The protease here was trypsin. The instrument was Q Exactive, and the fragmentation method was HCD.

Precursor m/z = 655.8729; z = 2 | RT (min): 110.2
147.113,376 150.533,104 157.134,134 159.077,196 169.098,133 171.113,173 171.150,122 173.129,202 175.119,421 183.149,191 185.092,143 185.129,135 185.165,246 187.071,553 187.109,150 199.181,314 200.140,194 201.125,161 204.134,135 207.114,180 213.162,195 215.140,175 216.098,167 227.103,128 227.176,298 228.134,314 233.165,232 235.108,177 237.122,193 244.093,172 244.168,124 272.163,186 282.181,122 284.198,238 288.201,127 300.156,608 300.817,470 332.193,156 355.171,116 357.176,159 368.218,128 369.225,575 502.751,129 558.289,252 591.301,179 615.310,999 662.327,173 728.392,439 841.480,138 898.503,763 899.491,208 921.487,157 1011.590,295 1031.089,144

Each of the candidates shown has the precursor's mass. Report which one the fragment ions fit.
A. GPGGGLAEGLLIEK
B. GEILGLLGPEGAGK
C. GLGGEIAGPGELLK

Answer: B
How many b and y ions match? 1 for A, 11 for B and 3 for C.

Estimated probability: 99%
Matched peaks: y1 147.113, y2 204.134, y4 332.193, y6 558.289, y7 615.310, y8 728.392, y9 841.480, y10 898.503, y11 1011.590, b2 187.071, b3 300.156, y2-NH3 187.109, a2 159.077, a3 272.163, internal ILG 284.198